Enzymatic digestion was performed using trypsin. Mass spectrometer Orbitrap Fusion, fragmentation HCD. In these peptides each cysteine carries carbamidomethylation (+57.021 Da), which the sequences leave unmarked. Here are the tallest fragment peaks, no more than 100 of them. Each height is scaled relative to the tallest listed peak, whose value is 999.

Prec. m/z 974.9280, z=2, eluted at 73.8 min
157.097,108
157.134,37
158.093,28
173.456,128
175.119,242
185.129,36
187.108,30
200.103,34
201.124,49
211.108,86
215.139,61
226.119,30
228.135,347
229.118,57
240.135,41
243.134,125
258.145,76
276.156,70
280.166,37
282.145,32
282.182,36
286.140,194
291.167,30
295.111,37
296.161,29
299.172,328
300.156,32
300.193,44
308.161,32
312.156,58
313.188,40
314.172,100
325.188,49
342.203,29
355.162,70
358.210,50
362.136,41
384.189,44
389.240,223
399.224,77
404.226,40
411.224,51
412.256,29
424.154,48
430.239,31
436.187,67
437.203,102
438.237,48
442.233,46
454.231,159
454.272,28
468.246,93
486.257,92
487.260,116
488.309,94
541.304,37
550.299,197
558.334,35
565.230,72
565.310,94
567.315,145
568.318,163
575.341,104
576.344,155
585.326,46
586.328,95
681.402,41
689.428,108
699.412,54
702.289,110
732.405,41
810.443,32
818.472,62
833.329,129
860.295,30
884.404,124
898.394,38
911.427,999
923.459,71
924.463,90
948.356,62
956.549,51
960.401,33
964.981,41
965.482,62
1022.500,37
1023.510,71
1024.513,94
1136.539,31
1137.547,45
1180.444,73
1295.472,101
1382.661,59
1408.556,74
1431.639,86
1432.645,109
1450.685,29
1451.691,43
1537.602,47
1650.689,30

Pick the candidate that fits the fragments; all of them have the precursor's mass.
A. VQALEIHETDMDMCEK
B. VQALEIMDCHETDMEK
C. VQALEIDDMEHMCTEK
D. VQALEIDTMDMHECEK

D: VQALEIDTMDMHECEK.

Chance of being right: 0.99
Peak identities: 276.156 (y(2)); 436.187 (y(3)); 565.230 (y(4)); 702.289 (y(5)); 833.329 (y(6)); 948.356 (y(7)); 1180.444 (y(9)); 1295.472 (y(10)); 1408.556 (y(11)); 1537.602 (y(12)); 1650.689 (y(13)); 228.135 (b(2)); 299.172 (b(3)); 412.256 (b(4)); 541.304 (b(5)); 258.145 (y(2)-H2O); 211.108 (b(2)-NH3); 282.145 (b(3)-NH3); 296.161 (int(ALE-H2O)); 313.188 (int(QAL)); 314.172 (int(ALE)); 442.233 (int(QALE))